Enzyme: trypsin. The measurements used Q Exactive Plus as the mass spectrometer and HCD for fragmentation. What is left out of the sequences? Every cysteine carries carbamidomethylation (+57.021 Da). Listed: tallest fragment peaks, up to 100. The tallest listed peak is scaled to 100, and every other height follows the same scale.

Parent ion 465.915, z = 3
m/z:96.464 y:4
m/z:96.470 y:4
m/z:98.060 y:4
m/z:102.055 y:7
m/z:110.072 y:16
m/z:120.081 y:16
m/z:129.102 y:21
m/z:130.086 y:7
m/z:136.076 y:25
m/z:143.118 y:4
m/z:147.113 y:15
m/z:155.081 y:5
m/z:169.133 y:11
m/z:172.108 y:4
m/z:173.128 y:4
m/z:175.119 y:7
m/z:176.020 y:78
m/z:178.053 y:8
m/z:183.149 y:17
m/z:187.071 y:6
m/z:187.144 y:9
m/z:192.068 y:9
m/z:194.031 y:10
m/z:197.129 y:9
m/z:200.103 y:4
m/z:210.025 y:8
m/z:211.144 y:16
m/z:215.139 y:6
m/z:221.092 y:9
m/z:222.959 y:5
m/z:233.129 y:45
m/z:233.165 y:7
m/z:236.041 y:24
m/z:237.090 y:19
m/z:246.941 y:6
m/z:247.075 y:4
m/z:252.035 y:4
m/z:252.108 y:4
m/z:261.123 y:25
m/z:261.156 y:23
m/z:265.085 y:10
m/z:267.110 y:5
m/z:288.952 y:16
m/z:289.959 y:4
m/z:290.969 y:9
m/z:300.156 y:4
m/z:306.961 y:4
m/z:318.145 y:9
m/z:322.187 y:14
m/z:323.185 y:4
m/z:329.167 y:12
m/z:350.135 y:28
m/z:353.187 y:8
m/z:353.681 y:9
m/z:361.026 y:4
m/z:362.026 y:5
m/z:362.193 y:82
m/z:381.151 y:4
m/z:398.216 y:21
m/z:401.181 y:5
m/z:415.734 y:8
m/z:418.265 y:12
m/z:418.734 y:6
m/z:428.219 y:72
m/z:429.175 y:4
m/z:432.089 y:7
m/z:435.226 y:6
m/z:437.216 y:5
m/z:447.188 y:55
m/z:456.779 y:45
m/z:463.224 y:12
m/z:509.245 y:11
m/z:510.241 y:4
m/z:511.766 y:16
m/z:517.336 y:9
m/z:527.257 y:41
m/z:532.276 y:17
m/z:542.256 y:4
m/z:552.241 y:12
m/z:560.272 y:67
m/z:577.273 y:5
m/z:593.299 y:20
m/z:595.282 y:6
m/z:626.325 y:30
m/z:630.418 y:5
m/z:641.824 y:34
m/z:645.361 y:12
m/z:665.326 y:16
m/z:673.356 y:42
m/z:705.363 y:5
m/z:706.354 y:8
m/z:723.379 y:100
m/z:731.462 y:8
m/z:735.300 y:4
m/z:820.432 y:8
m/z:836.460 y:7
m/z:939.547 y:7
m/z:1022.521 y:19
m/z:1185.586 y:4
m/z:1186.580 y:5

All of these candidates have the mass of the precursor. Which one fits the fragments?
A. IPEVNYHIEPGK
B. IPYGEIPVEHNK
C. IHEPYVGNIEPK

(B)
The b and y ion matches total 5 for A, 17 for B and 2 for C.

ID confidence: 0.99
Fragment ions:
102.055,Imm-E
110.072,Imm-H
129.102,y1-H2O
130.086,y1-NH3
136.076,Imm-Y
147.113,y1
169.133,internal PV-CO
183.149,a2
187.071,internal GE
197.129,internal PV
211.144,b2
221.092,internal YG
233.129,internal PY-CO
252.108,internal HN
261.123,internal PY
261.156,y2
267.110,internal EH
300.156,internal GEI
318.145,internal PYG
350.135,internal YGE
353.187,y6-H2O 2+
353.681,y6-NH3 2+
362.193,y6 2+
381.151,internal EHN
398.216,y3
418.734,y7 2+
428.219,y11 3+
447.188,internal PYGE
509.245,y4-H2O
511.766,y9 2+
527.257,y4
532.276,a5
542.256,b5-H2O
560.272,b5
577.273,internal PVEHN
593.299,y10 2+
626.325,y5
641.824,y11 2+
645.361,a6
673.356,b6
705.363,y6-H2O
706.354,y6-NH3
723.379,y6
836.460,y7
1022.521,y9
1185.586,y10
1186.580,y10 M+1